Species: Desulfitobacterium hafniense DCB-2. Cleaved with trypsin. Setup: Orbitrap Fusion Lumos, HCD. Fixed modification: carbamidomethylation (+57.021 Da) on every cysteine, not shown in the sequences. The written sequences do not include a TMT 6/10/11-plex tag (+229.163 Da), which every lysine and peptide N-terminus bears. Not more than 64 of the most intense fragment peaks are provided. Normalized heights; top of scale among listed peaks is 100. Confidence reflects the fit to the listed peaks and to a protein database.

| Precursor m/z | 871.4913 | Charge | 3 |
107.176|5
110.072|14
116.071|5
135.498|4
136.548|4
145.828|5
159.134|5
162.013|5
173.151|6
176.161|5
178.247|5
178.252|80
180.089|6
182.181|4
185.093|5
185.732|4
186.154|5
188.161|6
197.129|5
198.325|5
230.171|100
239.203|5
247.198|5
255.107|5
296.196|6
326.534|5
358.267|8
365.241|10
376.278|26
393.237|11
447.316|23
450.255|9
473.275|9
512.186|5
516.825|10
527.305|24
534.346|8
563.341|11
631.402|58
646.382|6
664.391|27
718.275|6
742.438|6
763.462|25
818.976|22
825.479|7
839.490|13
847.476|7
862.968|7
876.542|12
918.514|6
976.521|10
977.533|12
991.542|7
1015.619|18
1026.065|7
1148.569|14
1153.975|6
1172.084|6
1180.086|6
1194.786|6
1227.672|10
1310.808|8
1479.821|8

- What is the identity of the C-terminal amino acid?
  Residue: lysine (K).

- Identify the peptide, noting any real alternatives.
  YGLTVLRPVVHGDESEPSAK, almost certain, 99%

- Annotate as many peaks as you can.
  m/z 110.072: H immonium
m/z 185.093: internal-PS
m/z 197.129: internal-PV
m/z 230.171: intact tag
m/z 296.196: internal-PVV
m/z 358.267: y1-H2O
m/z 365.241: a1
m/z 376.278: y1
m/z 393.237: b1
m/z 447.316: y2
m/z 450.255: b2
m/z 516.825: b7++
m/z 534.346: y3
m/z 563.341: b3
m/z 631.402: y4
m/z 646.382: b4-H2O
m/z 664.391: b4
m/z 742.438: y5-H2O
m/z 763.462: b5
m/z 818.976: b13++
m/z 847.476: y6
m/z 876.542: b6
m/z 976.521: y7
m/z 991.542: b16++
m/z 1015.619: b7-NH3
m/z 1148.569: y9
m/z 1310.808: b10-NH3

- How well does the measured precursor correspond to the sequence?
  m/z calculated: 871.4865. Resulting error: +5.6 ppm.

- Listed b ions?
  b1, b2, b3, b4, b5, b6, b7, b13 and b16.

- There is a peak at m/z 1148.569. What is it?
  Ion y9 is the peak at m/z 1148.569: the last 9 residues (GDESEPSAK), charge 1+.

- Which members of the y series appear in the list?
  y1, y2, y3, y4, y6, y7 and y9.